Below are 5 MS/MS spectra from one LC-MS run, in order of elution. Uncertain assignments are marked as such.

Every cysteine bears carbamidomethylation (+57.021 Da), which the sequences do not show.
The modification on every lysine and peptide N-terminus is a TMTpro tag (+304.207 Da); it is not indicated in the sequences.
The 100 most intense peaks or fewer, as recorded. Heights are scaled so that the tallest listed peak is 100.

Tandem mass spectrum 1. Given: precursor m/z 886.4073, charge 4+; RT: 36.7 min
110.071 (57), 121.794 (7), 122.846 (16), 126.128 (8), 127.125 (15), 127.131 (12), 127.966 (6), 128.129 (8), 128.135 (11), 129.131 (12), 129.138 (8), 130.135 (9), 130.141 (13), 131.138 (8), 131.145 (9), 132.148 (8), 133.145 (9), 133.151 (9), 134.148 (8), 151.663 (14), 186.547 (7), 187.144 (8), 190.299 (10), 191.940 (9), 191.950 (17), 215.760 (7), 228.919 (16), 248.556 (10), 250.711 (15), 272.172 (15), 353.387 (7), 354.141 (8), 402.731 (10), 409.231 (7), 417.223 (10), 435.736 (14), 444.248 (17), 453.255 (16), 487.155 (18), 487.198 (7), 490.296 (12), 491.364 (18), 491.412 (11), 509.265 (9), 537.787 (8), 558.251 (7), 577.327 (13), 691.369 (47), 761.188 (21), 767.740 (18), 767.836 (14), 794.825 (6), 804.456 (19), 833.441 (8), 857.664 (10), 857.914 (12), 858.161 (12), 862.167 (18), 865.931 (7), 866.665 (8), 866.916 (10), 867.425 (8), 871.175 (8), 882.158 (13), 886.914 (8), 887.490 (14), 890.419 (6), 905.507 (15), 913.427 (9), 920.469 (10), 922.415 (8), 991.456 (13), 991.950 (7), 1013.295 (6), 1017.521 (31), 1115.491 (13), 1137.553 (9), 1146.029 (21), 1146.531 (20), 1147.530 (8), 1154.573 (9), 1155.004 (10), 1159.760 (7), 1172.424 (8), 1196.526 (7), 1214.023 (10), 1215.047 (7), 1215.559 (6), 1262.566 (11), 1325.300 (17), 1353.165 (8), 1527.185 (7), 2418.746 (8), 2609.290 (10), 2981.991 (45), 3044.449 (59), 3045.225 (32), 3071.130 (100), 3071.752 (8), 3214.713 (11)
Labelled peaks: {"272.172": "y2", "409.231": "y3", "1115.491": "y9", "558.251": "y9++", "1155.004": "y19++", "1527.185": "y26++", "490.296": "b2", "577.327": "b3", "691.369": "b4", "804.456": "b5", "905.507": "b6", "865.931": "b13++", "1146.029": "b18++", "833.441": "y7-H3PO4", "417.223": "y7-H3PO4++", "920.469": "y8-H3PO4", "1017.521": "y9-H3PO4", "509.265": "y9-H3PO4++", "1154.573": "y10-H3PO4", "857.914": "y15-H3PO4++", "922.415": "y16-H3PO4++", "1214.023": "y21-H3PO4++", "882.158": "precursor-NH3++++", "354.141": "internal TDH", "110.071": "imm H", "126.128": "reporter ion", "127.125": "reporter ion", "127.131": "reporter ion", "128.129": "reporter ion", "128.135": "reporter ion", "129.131": "reporter ion", "129.138": "reporter ion", "130.135": "reporter ion", "130.141": "reporter ion", "131.138": "reporter ion", "131.145": "reporter ion", "132.148": "reporter ion", "133.145": "reporter ion", "133.151": "reporter ion", "134.148": "reporter ion", "1146.531": "b18++ isotope"}
Proposed peptide: ANSNLTLTDTEHENTETDHPSS[+79.9663]LQNHPR (prob. 0.95)
PTMs: phosphorylation on S22 | Elemental formula: C136[13C]7H226N43[15N]2O58P | Bonds covered: 11 of 27 | From protein: Teneurin-4 (Tenm4, Q3UHK6) | Protein positions: 148-175 | Observed mass: 3541.600 Da | Residues the ladder does not order: A1-N2, L7-D9, T10-E13, N14-D18, P20-N25, P27-R28

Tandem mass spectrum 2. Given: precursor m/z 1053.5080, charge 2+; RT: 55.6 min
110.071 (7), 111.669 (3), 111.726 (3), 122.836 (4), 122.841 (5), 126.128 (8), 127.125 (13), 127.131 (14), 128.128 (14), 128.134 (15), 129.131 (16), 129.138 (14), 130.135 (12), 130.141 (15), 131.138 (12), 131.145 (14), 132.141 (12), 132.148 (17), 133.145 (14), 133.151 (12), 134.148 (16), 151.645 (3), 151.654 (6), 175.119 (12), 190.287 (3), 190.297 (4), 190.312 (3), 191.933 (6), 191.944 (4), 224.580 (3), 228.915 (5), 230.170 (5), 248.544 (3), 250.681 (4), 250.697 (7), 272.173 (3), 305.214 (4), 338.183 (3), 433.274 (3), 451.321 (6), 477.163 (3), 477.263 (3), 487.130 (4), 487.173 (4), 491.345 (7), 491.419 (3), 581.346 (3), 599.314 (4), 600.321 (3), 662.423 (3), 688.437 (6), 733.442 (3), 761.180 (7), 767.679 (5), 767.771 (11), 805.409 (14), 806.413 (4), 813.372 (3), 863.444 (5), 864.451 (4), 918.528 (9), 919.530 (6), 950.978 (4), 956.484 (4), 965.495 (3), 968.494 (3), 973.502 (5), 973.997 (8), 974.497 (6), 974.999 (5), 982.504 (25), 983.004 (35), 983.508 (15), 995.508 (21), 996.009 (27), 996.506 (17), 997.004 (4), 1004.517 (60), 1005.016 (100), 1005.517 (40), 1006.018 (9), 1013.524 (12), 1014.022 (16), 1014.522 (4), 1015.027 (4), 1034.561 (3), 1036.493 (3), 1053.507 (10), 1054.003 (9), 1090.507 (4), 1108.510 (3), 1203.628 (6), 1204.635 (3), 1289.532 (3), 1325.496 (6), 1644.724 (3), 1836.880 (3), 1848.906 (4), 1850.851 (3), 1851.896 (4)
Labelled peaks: {"175.119": "y1", "688.437": "y6", "918.528": "y8", "805.409": "b5", "1289.532": "b9", "1203.628": "y11-H3PO4", "1090.507": "b8-H3PO4", "1004.517": "precursor-H3PO4++", "1053.507": "precursor++", "305.214": "intact tag", "126.128": "reporter ion", "127.125": "reporter ion", "127.131": "reporter ion", "128.128": "reporter ion", "128.134": "reporter ion", "129.131": "reporter ion", "129.138": "reporter ion", "130.135": "reporter ion", "130.141": "reporter ion", "131.138": "reporter ion", "131.145": "reporter ion", "132.141": "reporter ion", "132.148": "reporter ion", "133.145": "reporter ion", "133.151": "reporter ion", "134.148": "reporter ion", "806.413": "b5 isotope", "919.530": "y8 isotope", "1005.016": "precursor-H3PO4++ isotope", "1005.517": "precursor-H3PO4++ 2nd isotope", "1006.018": "precursor-H3PO4++ 3rd isotope", "1054.003": "precursor++ isotope", "1204.635": "y11-H3PO4 isotope"}
Proposed peptide: DRGGDTS[+79.9663]DTESSIIIR (prob. 0.65); DRGGDT[+79.9663]SDTESSIIIR (prob. 0.25)
Positional isomers that this scan does not fully resolve.
From protein: Nuclear autoantigen Sp-100 (Sp100, O35892) | Protein positions: 308-323 | Observed mass: 2105.001 Da

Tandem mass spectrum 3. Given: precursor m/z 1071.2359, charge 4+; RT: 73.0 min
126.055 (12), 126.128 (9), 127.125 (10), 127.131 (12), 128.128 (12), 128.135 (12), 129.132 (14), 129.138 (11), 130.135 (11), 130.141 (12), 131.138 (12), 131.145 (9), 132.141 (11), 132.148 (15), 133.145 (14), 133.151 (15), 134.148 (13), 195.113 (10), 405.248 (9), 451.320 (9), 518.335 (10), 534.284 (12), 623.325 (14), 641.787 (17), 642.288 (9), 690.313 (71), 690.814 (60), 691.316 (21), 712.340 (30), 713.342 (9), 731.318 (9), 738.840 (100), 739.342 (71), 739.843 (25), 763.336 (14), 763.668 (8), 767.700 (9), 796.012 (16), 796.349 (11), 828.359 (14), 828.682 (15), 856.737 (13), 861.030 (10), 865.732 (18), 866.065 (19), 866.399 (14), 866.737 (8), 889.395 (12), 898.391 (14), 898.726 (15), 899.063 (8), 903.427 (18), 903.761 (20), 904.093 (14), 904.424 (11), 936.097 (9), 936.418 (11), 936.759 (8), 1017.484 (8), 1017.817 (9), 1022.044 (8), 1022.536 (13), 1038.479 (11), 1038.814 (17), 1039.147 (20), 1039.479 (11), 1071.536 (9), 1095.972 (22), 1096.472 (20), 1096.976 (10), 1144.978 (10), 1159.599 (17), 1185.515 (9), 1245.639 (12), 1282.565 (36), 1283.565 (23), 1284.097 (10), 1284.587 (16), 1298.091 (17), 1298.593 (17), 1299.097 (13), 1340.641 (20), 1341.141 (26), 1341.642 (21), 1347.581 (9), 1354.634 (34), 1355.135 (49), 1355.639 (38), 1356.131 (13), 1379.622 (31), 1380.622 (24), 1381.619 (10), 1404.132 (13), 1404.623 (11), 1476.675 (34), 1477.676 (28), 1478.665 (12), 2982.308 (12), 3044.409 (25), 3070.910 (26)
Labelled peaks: {"712.340": "y8", "1185.515": "y13", "1282.565": "y14", "641.787": "y14++", "1379.622": "y15", "690.313": "y15++", "1476.675": "y16", "738.840": "y16++", "534.284": "b2", "898.391": "b19+++", "936.097": "b20+++", "1095.972": "b15-H3PO4++", "1298.091": "b19-H3PO4++", "1354.634": "b20-H3PO4++", "2982.308": "b22-H2O", "195.113": "internal PP", "405.248": "internal PPPL", "518.335": "internal PPPLL", "126.128": "reporter ion", "127.125": "reporter ion", "127.131": "reporter ion", "128.128": "reporter ion", "128.135": "reporter ion", "129.132": "reporter ion", "129.138": "reporter ion", "130.135": "reporter ion", "130.141": "reporter ion", "131.138": "reporter ion", "131.145": "reporter ion", "132.141": "reporter ion", "132.148": "reporter ion", "133.145": "reporter ion", "133.151": "reporter ion", "134.148": "reporter ion", "642.288": "y14++ isotope", "690.814": "y15++ isotope", "691.316": "y15++ 2nd isotope", "713.342": "y8 isotope", "739.342": "y16++ isotope", "739.843": "y16++ 2nd isotope", "898.726": "b19+++ isotope", "899.063": "b19+++ 2nd isotope", "1096.472": "b15-H3PO4++ isotope", "1096.976": "b15-H3PO4++ 2nd isotope", "1283.565": "y14 isotope", "1298.593": "b19-H3PO4++ isotope", "1299.097": "b19-H3PO4++ 2nd isotope", "1355.135": "b20-H3PO4++ isotope", "1355.639": "b20-H3PO4++ 2nd isotope", "1356.131": "b20-H3PO4++ 3rd isotope", "1380.622": "y15 isotope", "1381.619": "y15 2nd isotope", "1477.676": "y16 isotope"}
Proposed peptide: NDS[+79.9663]EEEERERDEEQEPPPLLPPPASGEEPGPGGGDR (prob. 0.90)
PTMs: phosphorylation on S3 | Elemental formula: C168[13C]7H271N48[15N]2O73P | Bonds covered: 7 of 35 | From protein: PAX3- and PAX7-binding protein 1 (Paxbp1, P58501) | Protein positions: 14-49 | Observed mass: 4280.914 Da | Residues the ladder does not order: N1-D2, S3-L19, A24-E28, P29-R36

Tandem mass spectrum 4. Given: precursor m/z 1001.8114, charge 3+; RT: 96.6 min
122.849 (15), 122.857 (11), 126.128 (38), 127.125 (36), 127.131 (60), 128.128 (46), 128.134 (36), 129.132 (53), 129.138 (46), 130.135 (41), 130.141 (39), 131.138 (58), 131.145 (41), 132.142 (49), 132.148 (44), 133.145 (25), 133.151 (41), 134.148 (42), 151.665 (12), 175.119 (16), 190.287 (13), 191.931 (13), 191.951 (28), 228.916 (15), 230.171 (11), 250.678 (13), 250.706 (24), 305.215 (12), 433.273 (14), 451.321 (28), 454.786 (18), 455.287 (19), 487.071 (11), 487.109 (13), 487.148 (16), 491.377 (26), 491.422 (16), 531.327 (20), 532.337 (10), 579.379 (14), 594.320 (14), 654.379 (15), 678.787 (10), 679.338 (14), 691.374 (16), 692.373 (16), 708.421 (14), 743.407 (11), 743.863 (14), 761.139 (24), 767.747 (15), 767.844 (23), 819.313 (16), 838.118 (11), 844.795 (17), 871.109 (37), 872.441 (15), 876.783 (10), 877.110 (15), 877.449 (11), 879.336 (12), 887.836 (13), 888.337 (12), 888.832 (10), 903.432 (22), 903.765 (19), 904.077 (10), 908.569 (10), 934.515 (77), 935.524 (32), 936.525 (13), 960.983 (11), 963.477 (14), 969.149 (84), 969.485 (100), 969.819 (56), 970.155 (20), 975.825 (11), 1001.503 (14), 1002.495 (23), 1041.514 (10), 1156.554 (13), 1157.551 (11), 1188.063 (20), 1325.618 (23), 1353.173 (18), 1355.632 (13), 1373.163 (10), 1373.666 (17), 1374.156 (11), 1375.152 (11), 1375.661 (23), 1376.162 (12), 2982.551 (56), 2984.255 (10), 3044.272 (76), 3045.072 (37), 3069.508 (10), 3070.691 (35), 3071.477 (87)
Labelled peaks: {"175.119": "y1", "531.327": "y5", "743.407": "y7", "872.441": "y8", "679.338": "y12++", "743.863": "y13++", "433.273": "b1", "532.337": "b2", "1188.063": "b19-H3PO4++", "969.149": "precursor-H3PO4+++", "305.215": "intact tag", "126.128": "reporter ion", "127.125": "reporter ion", "127.131": "reporter ion", "128.128": "reporter ion", "128.134": "reporter ion", "129.132": "reporter ion", "129.138": "reporter ion", "130.135": "reporter ion", "130.141": "reporter ion", "131.138": "reporter ion", "131.145": "reporter ion", "132.142": "reporter ion", "132.148": "reporter ion", "133.145": "reporter ion", "133.151": "reporter ion", "134.148": "reporter ion", "969.485": "precursor-H3PO4+++ isotope", "969.819": "precursor-H3PO4+++ 2nd isotope", "970.155": "precursor-H3PO4+++ 3rd isotope"}
Proposed peptide: QVS[+79.9663]LSSTDSLDEDRVDEPDVLGSR (prob. 0.55); QVSLS[+79.9663]STDSLDEDRVDEPDVLGSR (prob. 0.20); QVSLSS[+79.9663]TDSLDEDRVDEPDVLGSR (prob. 0.05); none of these (prob. 0.20)
Positional isomers that this scan does not fully resolve.
From protein: Telomerase-binding protein EST1A (Smg6, P61406) | Protein positions: 294-317 | Observed mass: 3002.412 Da

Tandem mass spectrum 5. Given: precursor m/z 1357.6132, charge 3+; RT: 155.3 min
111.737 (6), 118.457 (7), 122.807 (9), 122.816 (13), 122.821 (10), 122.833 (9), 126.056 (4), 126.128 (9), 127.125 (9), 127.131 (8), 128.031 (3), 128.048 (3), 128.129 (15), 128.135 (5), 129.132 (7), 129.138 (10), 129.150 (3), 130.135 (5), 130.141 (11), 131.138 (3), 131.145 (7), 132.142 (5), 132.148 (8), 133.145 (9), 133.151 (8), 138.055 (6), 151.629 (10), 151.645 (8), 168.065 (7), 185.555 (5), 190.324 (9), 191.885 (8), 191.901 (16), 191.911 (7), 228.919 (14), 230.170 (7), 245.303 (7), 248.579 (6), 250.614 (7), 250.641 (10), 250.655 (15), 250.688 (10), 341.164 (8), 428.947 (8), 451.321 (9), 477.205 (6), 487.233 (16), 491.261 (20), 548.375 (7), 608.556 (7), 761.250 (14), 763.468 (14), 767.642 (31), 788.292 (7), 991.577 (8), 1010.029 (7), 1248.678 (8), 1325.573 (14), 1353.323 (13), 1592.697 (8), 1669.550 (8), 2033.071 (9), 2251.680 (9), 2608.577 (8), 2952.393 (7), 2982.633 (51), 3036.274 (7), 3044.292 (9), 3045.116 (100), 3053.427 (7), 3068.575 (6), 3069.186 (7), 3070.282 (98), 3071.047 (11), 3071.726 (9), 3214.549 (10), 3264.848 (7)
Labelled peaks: {"451.321": "y1", "548.375": "y2", "763.468": "y5", "991.577": "y7", "1248.678": "y10", "126.128": "reporter ion", "127.125": "reporter ion", "127.131": "reporter ion", "128.129": "reporter ion", "128.135": "reporter ion", "129.132": "reporter ion", "129.138": "reporter ion", "130.135": "reporter ion", "130.141": "reporter ion", "131.138": "reporter ion", "131.145": "reporter ion", "132.142": "reporter ion", "132.148": "reporter ion", "133.145": "reporter ion", "133.151": "reporter ion"}
Proposed peptide: DCT[+79.9663]GCQQEEVDVLPES[+79.9663]PLSDVGAEDIGTGPK (prob. 0.30); DCTGCQQEEVDVLPES[+79.9663]PLS[+79.9663]DVGAEDIGTGPK (prob. 0.20); DCT[+79.9663]GCQQEEVDVLPESPLS[+79.9663]DVGAEDIGTGPK (prob. 0.05); none of these (prob. 0.45)
Positional isomers that this scan does not fully resolve.
Observed mass: 4069.818 Da

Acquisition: Sample origin: Mus musculus. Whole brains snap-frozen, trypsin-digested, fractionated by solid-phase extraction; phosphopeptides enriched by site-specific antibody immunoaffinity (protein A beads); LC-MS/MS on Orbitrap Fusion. Conditions of this sample: material: whole brain; time: postnatal day 21; extract: phosphopeptide immunoaffinity enrichment. Protein digestion was performed with trypsin. MS/MS on Orbitrap Fusion, fragmentation by HCD.